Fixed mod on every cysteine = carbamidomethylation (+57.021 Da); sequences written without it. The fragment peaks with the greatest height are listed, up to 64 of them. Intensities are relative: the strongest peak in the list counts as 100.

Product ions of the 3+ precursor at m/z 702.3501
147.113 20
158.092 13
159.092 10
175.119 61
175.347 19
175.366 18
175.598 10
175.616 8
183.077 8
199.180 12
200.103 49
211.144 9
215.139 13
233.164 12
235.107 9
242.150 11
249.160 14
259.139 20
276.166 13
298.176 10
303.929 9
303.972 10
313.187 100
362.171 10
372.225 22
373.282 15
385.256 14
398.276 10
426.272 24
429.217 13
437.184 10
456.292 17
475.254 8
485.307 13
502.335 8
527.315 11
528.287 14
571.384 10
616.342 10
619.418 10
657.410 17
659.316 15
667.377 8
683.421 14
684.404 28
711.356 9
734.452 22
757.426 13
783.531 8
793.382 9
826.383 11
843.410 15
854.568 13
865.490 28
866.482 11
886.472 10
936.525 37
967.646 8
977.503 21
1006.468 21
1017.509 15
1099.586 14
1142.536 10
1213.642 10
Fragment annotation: 147.113 y1 +K, 373.282 y3 +LI, 619.418 y5 +FV, 734.452 y6 +D, 865.490 y7 +M, 936.525 y8 +A, 1099.586 y9 +Y, 298.176 b3 +SPL, 429.217 b4 +M, 528.287 b5 +V, 843.410 b8 +NSN, 1006.468 b9 +Y, 711.356 b7-H2O, 826.383 b8-NH3, 362.171 int. DFV, 475.254 int. DFVL
Suggested sequence: SPLMVNSNYYAMDFVLIK
ID confidence: near certain
Molecular formula: C97H149N21O27S2
Share of listed intensity explained: 25%
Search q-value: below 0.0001
Organism: Mus musculus
Residues whose order the peaks leave open: S1-L3, N6-N8, F14-V15
Probable co-eluting peptide: YLCLAVLPLITK (2+, m/z 702.42): 437.184 b3, 571.384 y5, 783.531 y7, 854.568 y8

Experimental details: The material is from Mus musculus. Protease for the digest: trypsin. Measured on Q Exactive HF (HCD).